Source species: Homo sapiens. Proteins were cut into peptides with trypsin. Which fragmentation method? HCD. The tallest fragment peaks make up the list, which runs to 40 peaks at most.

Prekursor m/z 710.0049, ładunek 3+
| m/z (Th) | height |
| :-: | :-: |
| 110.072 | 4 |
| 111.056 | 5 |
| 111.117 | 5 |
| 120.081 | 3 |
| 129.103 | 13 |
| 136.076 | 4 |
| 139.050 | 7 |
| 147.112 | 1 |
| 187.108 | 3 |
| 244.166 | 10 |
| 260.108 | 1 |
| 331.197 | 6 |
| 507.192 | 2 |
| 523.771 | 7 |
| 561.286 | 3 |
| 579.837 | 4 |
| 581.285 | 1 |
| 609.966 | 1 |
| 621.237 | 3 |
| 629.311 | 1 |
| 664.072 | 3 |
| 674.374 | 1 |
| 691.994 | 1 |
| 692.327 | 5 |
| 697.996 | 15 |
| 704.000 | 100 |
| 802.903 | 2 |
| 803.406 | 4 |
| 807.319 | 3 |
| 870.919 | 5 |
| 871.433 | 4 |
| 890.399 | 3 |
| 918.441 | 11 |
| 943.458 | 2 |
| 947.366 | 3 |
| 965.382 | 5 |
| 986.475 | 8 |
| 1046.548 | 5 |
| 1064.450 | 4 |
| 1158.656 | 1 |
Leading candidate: [Acetyl]-GGSGSHNWGTVKDELTESPK
Estimated confidence: 99%
Close rivals: none
PTMs: acetylation on the N-terminus | Molecular formula: C90H138N26O34 | Calculated monoisotopic mass: 2126.9869 Da | Precursor mass error: +2.8 ppm | Share of listed intensity explained: 75% | Bond coverage: 10 of 19 | From protein: SERPINE1 mRNA-binding protein 1 (SERBP1, Q8NC51) | Residues: 217-236 | Species: Homo sapiens
Marked peaks:
- 110.072: immonium H
- 129.103: y1-H2O
- 139.050: b2-H2O
- 147.112: y1
- 244.166: y2
- 331.197: y3
- 507.192: b6-H2O
- 523.771: y9²⁺
- 561.286: y5
- 621.237: b7-H2O
- 674.374: y6
- 704.000: p-H2O³⁺
- 803.406: y7
- 807.319: b8-H2O
- 870.919: y15²⁺
- 890.399: b17-H2O²⁺
- 918.441: y8
- 965.382: b10-H2O
- 986.475: y18²⁺
- 1046.548: y9
- 1064.450: b11-H2O